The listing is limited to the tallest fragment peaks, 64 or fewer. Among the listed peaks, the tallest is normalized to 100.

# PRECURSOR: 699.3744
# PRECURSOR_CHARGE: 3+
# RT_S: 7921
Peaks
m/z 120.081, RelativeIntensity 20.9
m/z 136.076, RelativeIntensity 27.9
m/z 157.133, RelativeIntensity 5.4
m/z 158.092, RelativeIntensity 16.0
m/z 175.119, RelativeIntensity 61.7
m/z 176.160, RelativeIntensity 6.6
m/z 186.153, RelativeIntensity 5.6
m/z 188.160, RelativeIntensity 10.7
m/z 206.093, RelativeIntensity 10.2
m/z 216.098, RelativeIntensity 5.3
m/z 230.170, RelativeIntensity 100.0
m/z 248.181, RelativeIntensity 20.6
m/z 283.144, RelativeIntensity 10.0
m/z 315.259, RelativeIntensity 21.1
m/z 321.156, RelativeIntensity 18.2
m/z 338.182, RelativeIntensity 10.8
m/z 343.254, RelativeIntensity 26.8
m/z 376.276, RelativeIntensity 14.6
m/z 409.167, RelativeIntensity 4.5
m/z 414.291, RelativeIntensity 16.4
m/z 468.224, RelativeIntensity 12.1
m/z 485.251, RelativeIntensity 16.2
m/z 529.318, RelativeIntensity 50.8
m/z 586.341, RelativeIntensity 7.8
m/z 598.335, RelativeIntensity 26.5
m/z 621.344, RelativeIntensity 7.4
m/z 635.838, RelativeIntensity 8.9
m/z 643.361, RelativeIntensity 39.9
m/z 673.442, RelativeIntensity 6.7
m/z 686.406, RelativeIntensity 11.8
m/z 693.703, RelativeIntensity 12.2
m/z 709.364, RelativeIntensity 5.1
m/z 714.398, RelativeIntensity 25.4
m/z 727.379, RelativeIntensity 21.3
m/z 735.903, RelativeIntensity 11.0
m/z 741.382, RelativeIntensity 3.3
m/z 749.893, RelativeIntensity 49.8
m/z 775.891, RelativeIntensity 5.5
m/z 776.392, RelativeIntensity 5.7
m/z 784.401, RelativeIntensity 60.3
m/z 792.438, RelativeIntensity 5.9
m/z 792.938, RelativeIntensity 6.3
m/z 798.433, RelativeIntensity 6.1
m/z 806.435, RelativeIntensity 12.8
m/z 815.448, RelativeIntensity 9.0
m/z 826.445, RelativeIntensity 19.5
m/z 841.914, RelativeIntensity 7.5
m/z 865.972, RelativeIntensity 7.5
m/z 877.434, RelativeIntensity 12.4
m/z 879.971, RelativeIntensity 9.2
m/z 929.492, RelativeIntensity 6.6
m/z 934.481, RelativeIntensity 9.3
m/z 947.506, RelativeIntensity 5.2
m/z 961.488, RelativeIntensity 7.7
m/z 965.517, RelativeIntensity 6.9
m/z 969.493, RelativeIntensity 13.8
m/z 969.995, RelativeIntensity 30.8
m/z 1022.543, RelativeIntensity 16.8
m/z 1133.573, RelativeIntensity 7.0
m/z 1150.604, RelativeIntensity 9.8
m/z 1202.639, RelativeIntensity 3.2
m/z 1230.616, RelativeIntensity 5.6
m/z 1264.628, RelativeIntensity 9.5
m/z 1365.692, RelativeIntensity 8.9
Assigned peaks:
m/z 175.119: y1 +R
m/z 338.182: y2 +Y
m/z 485.251: y3 +F
m/z 598.335: y4 +I
m/z 727.379: y5 +E
m/z 826.445: y6 +V
m/z 784.401: y14^2
m/z 841.914: y15^2 +D
m/z 877.434: y16^2 +A
m/z 343.254: b1 +[TMT6plex]-L
m/z 414.291: b2 +A
m/z 529.318: b3 +D
m/z 586.341: b4 +G
m/z 643.361: b5 +G
m/z 714.398: b6 +A
m/z 815.448: b7 +T
m/z 929.492: b8 +N
m/z 635.838: b11^2 +QGR
m/z 749.893: b13^2 +VE
m/z 806.435: b14^2 +I
m/z 879.971: b15^2 +F
m/z 158.092: y1-NH3
m/z 321.156: y2-NH3
m/z 468.224: y3-NH3
m/z 709.364: y5-H2O
m/z 965.517: y7-NH3
m/z 1022.543: y8-NH3
m/z 1150.604: y9-NH3
m/z 1365.692: y11-NH3
m/z 775.891: y14-NH3^2
m/z 741.382: b13-NH3^2
m/z 315.259: a1
m/z 686.406: a6
m/z 693.703: prec-NH3^3
m/z 216.098: internal TN
m/z 120.081: immonium F
m/z 136.076: immonium Y
m/z 230.170: intact tag
m/z 776.392: y14-NH3^2 13C
Possible identities:
#1 [TMT6plex]-LADGGATNQGRVEIFYR | firm, 99%
Modifications: a TMT 6/10/11-plex tag on the N-terminus; Formula: C89[13C]4H147N26[15N]O28; Calculated mass: 2095.1013 Da; Cleavages seen: 14 of 16; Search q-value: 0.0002; Stretches of unproven order: Q9-R11

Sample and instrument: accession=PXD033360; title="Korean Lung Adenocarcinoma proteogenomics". The origin of the sample is Homo sapiens. Digestion of the proteins employed trypsin. How were the spectra acquired? On Q Exactive, using HCD.